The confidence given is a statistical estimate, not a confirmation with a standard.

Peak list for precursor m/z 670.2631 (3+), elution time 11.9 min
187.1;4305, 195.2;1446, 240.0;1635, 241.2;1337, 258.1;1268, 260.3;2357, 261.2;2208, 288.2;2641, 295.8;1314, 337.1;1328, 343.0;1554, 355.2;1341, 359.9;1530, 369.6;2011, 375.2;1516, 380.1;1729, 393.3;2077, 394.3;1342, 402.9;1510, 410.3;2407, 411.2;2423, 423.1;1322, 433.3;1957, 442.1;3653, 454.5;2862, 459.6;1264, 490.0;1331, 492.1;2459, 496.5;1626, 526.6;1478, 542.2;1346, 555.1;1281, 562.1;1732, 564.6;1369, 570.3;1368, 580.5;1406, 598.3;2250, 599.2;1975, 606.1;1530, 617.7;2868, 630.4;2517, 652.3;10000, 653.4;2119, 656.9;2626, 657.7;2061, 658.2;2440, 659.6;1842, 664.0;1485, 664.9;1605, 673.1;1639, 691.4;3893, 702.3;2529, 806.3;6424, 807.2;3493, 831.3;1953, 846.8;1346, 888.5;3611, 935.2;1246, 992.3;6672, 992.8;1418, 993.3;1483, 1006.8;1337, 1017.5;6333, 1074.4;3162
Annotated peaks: 258.1 (b2) | 433.3 (y3) | 562.1 (y4) | 691.4 (y5) | 702.3 (b6) | 806.3 (y6) | 807.2 (y6 iso1) | 831.3 (b7) | 888.5 (b8) | 935.2 (y7) | 992.3 (y8) | 1017.5 (b9) | 1074.4 (b10)
Possible peptides:
  KEEGEEEGEGEDEEEER - secure
Modifications: none
Molecular formula: C77H117N21O42
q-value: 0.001
Source protein: Cullin-7 (Cul7, Q8VE73)
Species: Mus musculus
Order not shown by the fragments: K1-E2, E3-E6, E15-R17

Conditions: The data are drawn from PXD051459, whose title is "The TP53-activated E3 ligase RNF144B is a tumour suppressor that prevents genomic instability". Species sampled: Mus musculus. Sample details: material: oncogene-expressing (E1A, HRas G12V) mouse embryonic fibroblasts; genotype: Rnf144b knockdown (shRNA); medium: DMEM with 10% FBS. Enzyme: trypsin. Fragmentation was carried out by HCD, with Orbitrap Eclipse as the instrument. Fragments were measured at unit resolution, so match them within 0.5 m/z.